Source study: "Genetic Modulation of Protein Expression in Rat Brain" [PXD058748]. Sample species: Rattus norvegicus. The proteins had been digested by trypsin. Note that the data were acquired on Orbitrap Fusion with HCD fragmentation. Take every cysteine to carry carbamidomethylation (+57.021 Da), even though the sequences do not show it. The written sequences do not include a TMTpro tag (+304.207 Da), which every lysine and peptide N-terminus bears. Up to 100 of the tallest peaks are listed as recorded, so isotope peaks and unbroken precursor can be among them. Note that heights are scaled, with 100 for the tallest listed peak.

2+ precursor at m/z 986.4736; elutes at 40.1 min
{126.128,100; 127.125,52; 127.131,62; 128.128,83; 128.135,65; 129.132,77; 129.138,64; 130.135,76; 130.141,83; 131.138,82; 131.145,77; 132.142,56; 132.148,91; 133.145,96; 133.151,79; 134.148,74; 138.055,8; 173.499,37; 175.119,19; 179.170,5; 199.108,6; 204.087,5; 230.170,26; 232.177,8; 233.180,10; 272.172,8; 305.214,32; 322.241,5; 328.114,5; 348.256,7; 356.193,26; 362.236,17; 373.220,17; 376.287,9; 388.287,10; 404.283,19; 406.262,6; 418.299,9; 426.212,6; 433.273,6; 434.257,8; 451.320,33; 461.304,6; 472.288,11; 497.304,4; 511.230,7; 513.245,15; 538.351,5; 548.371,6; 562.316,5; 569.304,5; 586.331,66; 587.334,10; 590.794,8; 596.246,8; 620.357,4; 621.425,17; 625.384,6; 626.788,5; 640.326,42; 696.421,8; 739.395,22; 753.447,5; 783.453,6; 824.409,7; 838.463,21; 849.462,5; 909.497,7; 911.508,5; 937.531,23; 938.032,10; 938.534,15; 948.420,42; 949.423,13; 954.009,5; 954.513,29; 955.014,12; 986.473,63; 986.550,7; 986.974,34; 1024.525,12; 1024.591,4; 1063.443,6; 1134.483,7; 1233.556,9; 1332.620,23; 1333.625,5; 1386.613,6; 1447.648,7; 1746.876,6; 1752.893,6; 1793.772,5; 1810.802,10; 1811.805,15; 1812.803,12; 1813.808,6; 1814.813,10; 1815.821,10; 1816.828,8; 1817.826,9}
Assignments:
175.119 → y1
373.220 → y3
472.288 → y4
586.331 → y5
948.420 → y8
1063.443 → y9
1134.483 → y10
1233.556 → y11
1332.620 → y12
1447.648 → y13
362.236 → b1
640.326 → b3
739.395 → b4
838.463 → b5
909.497 → b6
1024.525 → b7
1386.613 → b10
356.193 → y3-NH3
569.304 → y5-NH3
497.304 → a2
986.473 → parent++
305.214 → intact tag
126.128 → tag reporter
127.125 → tag reporter
127.131 → tag reporter
128.128 → tag reporter
128.135 → tag reporter
129.132 → tag reporter
129.138 → tag reporter
130.135 → tag reporter
130.141 → tag reporter
131.138 → tag reporter
131.145 → tag reporter
132.142 → tag reporter
132.148 → tag reporter
133.145 → tag reporter
133.151 → tag reporter
134.148 → tag reporter
587.334 → y5 isotope
949.423 → y8 isotope
986.974 → parent++ isotope
1333.625 → y12 isotope
Potential peptides:
* GYDVVADCSDNVPTR (prob. 0.99)
PTMs: only the fixed ones
Theoretical neutral mass: 1970.9328 Da
Share of listed intensity explained: 75%
Bond coverage: 11 of 14
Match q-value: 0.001
Protein: Adenylyltransferase and sulfurtransferase MOCS3 (Mocs3, A0ABK0L1R3)
Observed mass: 1970.933 Da
Order not fixed by the main ion series: C8-D10, P13-T14